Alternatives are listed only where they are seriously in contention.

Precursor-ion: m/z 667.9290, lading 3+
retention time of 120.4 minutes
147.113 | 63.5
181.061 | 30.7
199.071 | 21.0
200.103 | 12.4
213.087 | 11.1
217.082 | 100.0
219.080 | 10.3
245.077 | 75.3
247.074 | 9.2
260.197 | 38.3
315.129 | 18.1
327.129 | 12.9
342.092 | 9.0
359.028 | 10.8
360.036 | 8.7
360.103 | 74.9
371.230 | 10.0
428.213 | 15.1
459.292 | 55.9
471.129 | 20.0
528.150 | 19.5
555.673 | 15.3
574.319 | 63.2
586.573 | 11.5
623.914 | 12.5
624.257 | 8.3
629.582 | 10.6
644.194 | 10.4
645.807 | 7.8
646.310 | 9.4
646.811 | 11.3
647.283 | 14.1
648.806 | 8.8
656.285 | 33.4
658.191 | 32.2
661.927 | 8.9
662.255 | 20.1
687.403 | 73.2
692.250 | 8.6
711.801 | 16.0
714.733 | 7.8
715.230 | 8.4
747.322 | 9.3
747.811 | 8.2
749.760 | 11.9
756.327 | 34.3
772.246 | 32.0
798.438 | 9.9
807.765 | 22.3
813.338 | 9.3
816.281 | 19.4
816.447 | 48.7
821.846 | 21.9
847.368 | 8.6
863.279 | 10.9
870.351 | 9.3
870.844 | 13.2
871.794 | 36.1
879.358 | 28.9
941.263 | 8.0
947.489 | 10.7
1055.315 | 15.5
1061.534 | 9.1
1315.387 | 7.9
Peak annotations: y1 +K (147.113) | y2 +I (260.197) | y4 +AQ (459.292) | y5 +D (574.319) | y6 +I (687.403) | y7 +E (816.447) | y8 +M (947.489) | y9 +N (1061.534) | y11^2+ +PD[Cation:Ca] (656.285) | y13^2+ +AE (756.327) | y14^2+ +M (821.846) | y15^2+ +D (879.358) | y15^3+ (586.573) | b2 +DE (245.077) | b3 +D (360.103) | b8 (941.263) | b11 +NME (1315.387) | y3-NH3 (371.230) | y7-H2O (798.438) | y11-H2O^2+ (647.283) | y12-H2O^2+ (711.801) | y13-H2O^2+ (747.322) | y13-NH3^2+ (747.811) | y14-NH3^2+ (813.338) | y15-H2O^2+ (870.351) | y15-NH3^2+ (870.844) | b3-H2O (342.092) | a2 (217.082) | parent-H2O^3+ (661.927) | parent-NH3^3+ (662.255) | int(AQ) (200.103) | int(DM-CO) (219.080) | int(DM) (247.074) | int(DAQ) (315.129) | int(IDAQ) (428.213)
Putative peptide: DEDMAEPDNMEIDAQIK with a calcium ion in place of two protons (+37.947 Da); the site is not settled - high, 90%
Measured neutral mass: 2000.765 Da

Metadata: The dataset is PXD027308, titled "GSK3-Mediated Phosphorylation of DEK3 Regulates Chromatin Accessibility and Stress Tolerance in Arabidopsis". Sample source (organism): Arabidopsis thaliana. Recorded for this sample: material: seedling nuclei; time: 10 days old; genotype: DEK3-GFP wild type; treatment: GFP immunoprecipitation; extract: anti-GFP pull-down of cross-linked nuclear extract. enzyme=trypsin. Which instrument and fragmentation? Q Exactive and HCD.